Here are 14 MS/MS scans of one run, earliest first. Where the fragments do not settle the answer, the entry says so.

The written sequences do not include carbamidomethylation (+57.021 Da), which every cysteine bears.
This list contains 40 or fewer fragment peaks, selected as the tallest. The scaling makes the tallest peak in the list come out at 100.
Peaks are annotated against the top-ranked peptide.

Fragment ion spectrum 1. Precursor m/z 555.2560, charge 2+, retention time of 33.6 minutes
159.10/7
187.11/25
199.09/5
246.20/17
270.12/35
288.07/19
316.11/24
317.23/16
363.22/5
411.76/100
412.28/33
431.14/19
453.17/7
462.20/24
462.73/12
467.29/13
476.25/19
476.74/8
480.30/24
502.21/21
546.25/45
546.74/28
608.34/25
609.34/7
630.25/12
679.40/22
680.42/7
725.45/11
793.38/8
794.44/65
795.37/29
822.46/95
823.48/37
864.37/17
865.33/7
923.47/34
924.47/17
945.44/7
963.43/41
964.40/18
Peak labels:
159.10  a2+
187.11  b2+
246.20  y2+
288.07  a3+
316.11  b3+
317.23  y3+
431.14  b4+
453.17  y8-H2O++
462.73  y8++
480.30  y4+
502.21  b5+
546.25  precursor-H2O++
608.34  y5+
609.34  y5+ isotope
630.25  b6+
679.40  y6+
680.42  y6+ isotope
793.38  b7+
794.44  y7+
795.37  y7+ isotope
864.37  b8+
865.33  b8+ isotope
923.47  y8+
924.47  y8+ isotope
945.44  b9-H2O+
963.43  b9+
964.40  b9+ isotope
Best match: DAEDAQYAVK [confident, 99%]
Calculated mass: 1108.5037 Da; Bonds covered: 8 of 9; Protein match: RRM domain-containing protein (AB1Y20_006606, A0AB34IZB2)

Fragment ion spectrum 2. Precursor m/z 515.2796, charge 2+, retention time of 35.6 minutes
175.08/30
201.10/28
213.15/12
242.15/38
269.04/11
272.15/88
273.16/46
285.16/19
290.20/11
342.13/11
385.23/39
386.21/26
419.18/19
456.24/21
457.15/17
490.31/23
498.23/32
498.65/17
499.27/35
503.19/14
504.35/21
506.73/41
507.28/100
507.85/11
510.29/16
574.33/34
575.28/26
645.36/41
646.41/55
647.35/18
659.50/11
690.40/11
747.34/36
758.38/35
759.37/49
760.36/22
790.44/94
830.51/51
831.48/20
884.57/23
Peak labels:
201.10  b2+
272.15  b3+
385.23  b4+
456.24  b5+
503.19  y4+
574.33  y5+
645.36  y6+
758.38  y7+
Best match: AEALAAEVQK [confident, 99%]
Calculated mass: 1028.5502 Da; Bonds covered: 5 of 9; Protein match: Methyl-accepting transducer domain-containing protein (AB1Y20_013149, A0AB34IMR1)

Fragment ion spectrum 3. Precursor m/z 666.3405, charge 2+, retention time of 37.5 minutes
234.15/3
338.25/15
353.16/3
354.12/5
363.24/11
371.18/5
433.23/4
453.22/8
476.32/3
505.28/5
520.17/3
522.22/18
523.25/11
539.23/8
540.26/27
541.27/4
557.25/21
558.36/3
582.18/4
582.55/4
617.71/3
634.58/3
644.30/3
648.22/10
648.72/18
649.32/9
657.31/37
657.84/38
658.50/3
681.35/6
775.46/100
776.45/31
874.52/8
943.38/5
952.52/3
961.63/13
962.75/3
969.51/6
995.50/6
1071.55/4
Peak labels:
353.16  b4-H2O+
354.12  b4-NH3+
363.24  y3+
371.18  b4+
476.32  y4+
539.23  b6-H2O+
540.26  b6-NH3+
541.27  b6-NH3+ isotope
557.25  b6+
558.36  b6+ isotope
657.31  precursor-H2O++
775.46  y7+
776.45  y7+ isotope
874.52  y8+
952.52  b10-NH3+
961.63  y9+
962.75  y9+ isotope
969.51  b10+
1071.55  y10-H2O+
Best match: ANGQSVPTTISEK [fairly confident, 90%]
Calculated mass: 1330.6729 Da; Bonds covered: 5 of 12; Protein match: glucan endo-1,3-beta-D-glucosidase (AB1Y20_000769, A0AB34K8Y8)

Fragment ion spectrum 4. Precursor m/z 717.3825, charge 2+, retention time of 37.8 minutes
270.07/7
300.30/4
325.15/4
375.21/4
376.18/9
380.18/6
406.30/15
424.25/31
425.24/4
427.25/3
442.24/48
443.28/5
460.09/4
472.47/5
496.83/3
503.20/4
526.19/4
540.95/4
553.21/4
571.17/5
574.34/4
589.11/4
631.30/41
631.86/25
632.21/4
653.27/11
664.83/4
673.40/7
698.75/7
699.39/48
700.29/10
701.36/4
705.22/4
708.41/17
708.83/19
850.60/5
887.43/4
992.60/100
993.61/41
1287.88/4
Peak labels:
270.07  b3+
375.21  y3+
424.25  b5-H2O+
425.24  b5-H2O+ isotope
442.24  b5+
443.28  b5+ isotope
472.47  y4+
496.83  y10++
526.19  y5-NH3+
631.30  y13++
708.41  precursor-H2O++
992.60  y10+
993.61  y10+ isotope
1287.88  b14+
Best match: TAPTAPPPSAAPVEK [confident, 99%]
Calculated mass: 1432.7562 Da; Bonds covered: 6 of 14; Protein match: Uncharacterized protein (AB1Y20_001424, A0AB34K7Q3)

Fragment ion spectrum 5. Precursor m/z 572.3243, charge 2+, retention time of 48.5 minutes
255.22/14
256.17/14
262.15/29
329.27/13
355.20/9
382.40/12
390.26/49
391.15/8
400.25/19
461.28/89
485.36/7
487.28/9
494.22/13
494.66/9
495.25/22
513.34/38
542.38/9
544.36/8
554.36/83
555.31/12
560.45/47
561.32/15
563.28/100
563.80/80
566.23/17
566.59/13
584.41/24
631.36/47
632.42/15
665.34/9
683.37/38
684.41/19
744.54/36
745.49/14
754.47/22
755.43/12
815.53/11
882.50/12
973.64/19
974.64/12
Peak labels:
262.15  y2+
329.27  b4+
390.26  y3+
391.15  y3+ isotope
400.25  b5+
461.28  y4+
485.36  a6+
487.28  y10++
495.25  b6-H2O+
513.34  b6+
542.38  y5-H2O+
560.45  y5+
561.32  y5+ isotope
563.28  precursor-H2O++
584.41  b7+
631.36  y6+
632.42  y6+ isotope
665.34  b8-H2O+
683.37  b8+
684.41  b8+ isotope
744.54  y7+
745.49  y7+ isotope
754.47  b9+
755.43  b9+ isotope
815.53  y8+
882.50  b10+
973.64  y10+
974.64  y10+ isotope
Best match: AVGTALAVAQSR [confident, 99%]
Calculated mass: 1142.6408 Da; Bonds covered: 8 of 11; Protein match: Phosphoglycerate mutase (AB1Y20_004541, A0AB34IZ21)

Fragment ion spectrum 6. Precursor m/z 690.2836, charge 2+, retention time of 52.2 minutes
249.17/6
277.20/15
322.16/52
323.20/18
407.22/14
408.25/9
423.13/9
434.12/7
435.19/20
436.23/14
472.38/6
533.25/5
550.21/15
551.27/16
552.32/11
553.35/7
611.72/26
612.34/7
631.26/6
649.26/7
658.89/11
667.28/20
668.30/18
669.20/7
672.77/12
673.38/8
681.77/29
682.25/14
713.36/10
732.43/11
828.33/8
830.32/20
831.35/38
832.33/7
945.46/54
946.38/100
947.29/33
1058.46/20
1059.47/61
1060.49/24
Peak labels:
322.16  b3+
407.22  a4+
423.13  y3+
435.19  b4+
533.25  b5-NH3+
550.21  b5+
649.26  y5-H2O+
667.28  y5+
682.25  precursor-NH3++
713.36  b6+
828.33  b7+
830.32  y6+
945.46  y7+
1058.46  y8+
Best match: TGYIDYDEM[+15.9949]EK [confident, 99%]
Calculated mass: 1378.5599 Da; Bonds covered: 6 of 10; Protein match: Serine hydroxymethyltransferase (AB1Y20_004229, A0AB34J648)

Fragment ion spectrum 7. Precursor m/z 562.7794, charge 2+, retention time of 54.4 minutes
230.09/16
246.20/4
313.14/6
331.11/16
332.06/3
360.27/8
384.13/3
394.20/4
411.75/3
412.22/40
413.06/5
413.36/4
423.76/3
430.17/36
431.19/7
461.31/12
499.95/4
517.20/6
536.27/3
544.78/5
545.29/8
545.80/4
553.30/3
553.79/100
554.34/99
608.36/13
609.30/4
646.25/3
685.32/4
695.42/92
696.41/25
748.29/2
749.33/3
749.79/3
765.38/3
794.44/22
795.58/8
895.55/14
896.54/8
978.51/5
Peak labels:
230.09  b2+
246.20  y2+
313.14  b3-H2O+
331.11  b3+
360.27  y3+
412.22  b4-H2O+
413.06  b4-H2O+ isotope
430.17  b4+
431.19  b4+ isotope
461.31  y4+
517.20  b5+
553.79  precursor-H2O++
608.36  y5+
609.30  y5+ isotope
646.25  b6-H2O+
695.42  y6+
696.41  y6+ isotope
748.29  b7-NH3+
765.38  b7+
794.44  y7+
795.58  y7+ isotope
895.55  y8+
896.54  y8+ isotope
978.51  b9+
Best match: DNTVSFTNVK [confident, 99%]
Calculated mass: 1123.5510 Da; Bonds covered: 8 of 9; Protein match: EF-hand domain-containing protein (AB1Y20_020672, A0AB34JY38)

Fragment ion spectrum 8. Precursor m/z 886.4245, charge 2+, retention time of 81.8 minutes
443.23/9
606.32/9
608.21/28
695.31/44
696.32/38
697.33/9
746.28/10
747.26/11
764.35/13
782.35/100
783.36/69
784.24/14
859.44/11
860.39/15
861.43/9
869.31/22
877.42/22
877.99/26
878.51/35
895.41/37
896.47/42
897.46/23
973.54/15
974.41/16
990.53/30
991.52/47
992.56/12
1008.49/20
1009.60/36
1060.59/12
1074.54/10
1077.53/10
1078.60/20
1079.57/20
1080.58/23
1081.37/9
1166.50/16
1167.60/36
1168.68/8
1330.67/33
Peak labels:
443.23  b5+
606.32  b6+
608.21  y5+
695.31  y6+
746.28  b8-H2O+
747.26  b8-NH3+
764.35  b8+
782.35  y7+
859.44  b9-H2O+
860.39  b9-NH3+
861.43  b9-NH3+ isotope
895.41  y8+
973.54  b10-NH3+
990.53  b10+
991.52  y9-NH3+
992.56  y9-NH3+ isotope
1008.49  y9+
1060.59  b11-NH3+
1077.53  b11+
1079.57  y10+
1166.50  y11+
Best match: VNASAYSALISSCAETK [confident, 99%]
Calculated mass: 1770.8458 Da; Bonds covered: 8 of 16; Protein match: PROP1-like PPR domain-containing protein (AB1Y20_016988, A0AB34I7K7)

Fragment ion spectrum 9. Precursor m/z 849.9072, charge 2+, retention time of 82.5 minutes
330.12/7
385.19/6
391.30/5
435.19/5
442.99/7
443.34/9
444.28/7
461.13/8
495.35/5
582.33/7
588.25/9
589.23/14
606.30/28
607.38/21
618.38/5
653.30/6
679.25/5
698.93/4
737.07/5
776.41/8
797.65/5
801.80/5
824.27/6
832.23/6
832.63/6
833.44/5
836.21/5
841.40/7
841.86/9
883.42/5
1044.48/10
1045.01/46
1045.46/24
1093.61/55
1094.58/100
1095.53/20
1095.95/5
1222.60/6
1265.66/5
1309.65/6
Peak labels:
391.30  b3+
435.19  y4+
461.13  b4-NH3+
582.33  y5+
588.25  b5-H2O+
589.23  b5-NH3+
606.30  b5+
653.30  y6+
841.86  precursor-NH3++
883.42  y8+
1093.61  y10+
Best match: IYNSQPLTEAFGCAK [fairly confident, 90%]
Calculated mass: 1697.8083 Da; Bonds covered: 6 of 14; Protein match: Uncharacterized protein (AB1Y20_002799, A0AB34JA02)

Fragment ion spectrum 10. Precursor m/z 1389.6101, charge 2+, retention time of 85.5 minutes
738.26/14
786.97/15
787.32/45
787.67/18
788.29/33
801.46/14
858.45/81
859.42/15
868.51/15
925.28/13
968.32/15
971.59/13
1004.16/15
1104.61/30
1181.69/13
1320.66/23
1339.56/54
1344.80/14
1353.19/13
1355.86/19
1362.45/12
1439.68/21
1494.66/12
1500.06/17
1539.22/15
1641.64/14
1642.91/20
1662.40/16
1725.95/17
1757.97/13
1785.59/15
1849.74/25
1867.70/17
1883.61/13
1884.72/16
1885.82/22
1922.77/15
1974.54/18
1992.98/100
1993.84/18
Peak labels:
787.32  y8+
858.45  y9+
859.42  y9+ isotope
1104.61  y11+
1339.56  b13+
1439.68  y14+
1641.64  y16+
1883.61  y19+
1884.72  y19+ isotope
Best match: IYGELVGYGANSDGYDM[+15.9949]VAPSGEGGQR [tentative, 60%]

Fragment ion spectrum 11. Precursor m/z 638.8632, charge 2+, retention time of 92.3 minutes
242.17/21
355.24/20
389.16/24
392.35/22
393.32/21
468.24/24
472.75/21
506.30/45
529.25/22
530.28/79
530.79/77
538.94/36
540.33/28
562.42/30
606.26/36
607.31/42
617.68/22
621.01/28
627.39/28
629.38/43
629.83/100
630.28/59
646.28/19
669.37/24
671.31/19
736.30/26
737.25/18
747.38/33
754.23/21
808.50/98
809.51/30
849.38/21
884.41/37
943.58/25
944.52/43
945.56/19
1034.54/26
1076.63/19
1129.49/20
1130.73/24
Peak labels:
506.30  y4+
530.28  b5+
538.94  y9++
629.83  precursor-H2O++
747.38  y6+
884.41  b8+
1076.63  y9+
1130.73  b10+
Best match: SLSQNLQLFVK [confident, 99%]
Calculated mass: 1275.7187 Da; Bonds covered: 5 of 10; Protein match: E3 UFM1-protein ligase 1 homolog (AB1Y20_014859, A0AB34JW52)

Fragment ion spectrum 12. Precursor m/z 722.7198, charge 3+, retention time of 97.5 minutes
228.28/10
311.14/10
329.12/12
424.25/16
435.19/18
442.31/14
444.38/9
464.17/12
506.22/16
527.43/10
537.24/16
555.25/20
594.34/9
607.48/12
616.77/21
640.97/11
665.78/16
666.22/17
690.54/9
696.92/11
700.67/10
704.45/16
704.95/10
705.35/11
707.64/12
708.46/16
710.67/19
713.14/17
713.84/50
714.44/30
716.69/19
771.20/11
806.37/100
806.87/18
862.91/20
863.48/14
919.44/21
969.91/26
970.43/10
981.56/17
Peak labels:
228.28  b2+
311.14  b3-H2O+
329.12  b3+
424.25  b4-H2O+
442.31  b4+
537.24  b5-H2O+
555.25  b5+
594.34  b6-H2O+
708.46  b7-NH3+
716.69  precursor-H2O+++
806.37  y14++
862.91  y15++
919.44  y16++
969.91  y17++
Best match: INTLLGLPYDHGEELQVVR [tentative, 60%]

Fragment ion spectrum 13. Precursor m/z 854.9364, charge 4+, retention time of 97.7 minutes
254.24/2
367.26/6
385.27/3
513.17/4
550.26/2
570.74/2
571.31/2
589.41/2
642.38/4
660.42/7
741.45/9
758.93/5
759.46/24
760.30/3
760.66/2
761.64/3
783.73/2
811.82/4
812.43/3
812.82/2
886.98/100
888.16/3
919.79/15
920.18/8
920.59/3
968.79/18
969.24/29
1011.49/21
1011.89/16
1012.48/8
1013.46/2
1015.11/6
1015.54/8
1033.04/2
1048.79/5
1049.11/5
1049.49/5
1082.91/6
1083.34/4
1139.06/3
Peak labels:
367.26  b4-H2O+
385.27  b4+
513.17  b5+
550.26  y9++
642.38  b6-H2O+
660.42  b6+
741.45  b7-H2O+
759.46  b7+
760.30  b7+ isotope
886.98  y24+++
919.79  y25+++
968.79  y26+++
1011.49  y27+++
1139.06  y21++
Best match: AVTLQFVPQRPDIAADKPAGLESPEYEAFEK [fairly confident, 90%]
Calculated mass: 3415.7300 Da; Bonds covered: 6 of 30

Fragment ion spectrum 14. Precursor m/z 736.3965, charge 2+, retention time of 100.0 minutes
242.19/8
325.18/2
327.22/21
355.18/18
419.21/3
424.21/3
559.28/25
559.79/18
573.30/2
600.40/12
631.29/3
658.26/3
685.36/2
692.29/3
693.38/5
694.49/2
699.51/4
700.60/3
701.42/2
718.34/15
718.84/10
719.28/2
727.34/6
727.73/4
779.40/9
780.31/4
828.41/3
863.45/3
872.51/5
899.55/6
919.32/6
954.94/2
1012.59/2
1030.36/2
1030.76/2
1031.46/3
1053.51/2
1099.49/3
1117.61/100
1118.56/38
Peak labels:
355.18  b4-H2O+
573.30  b6+
600.40  y6+
699.51  y7+
828.41  y8+
872.51  b9+
899.55  y9+
1012.59  y10+
Best match: APGFSLAEVPSLAGR [fairly confident, 90%]
Calculated mass: 1470.7831 Da; Bonds covered: 5 of 14; Protein match: Protochlorophyllide reductase (AB1Y20_022119, A0AB34JHW5)

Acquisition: The sample originates from Prymnesium parvum. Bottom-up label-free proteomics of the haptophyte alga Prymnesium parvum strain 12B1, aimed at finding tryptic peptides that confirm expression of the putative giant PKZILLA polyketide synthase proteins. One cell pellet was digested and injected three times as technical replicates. Conditions of this sample: strain: 12B1; material: lyophilized cell pellet; extract: tryptic peptides (urea/SDS lysate). The proteins underwent trypsin digestion. Data were collected with CID fragmentation on Orbitrap Fusion. MS2 resolution: low (0.5 m/z tolerance).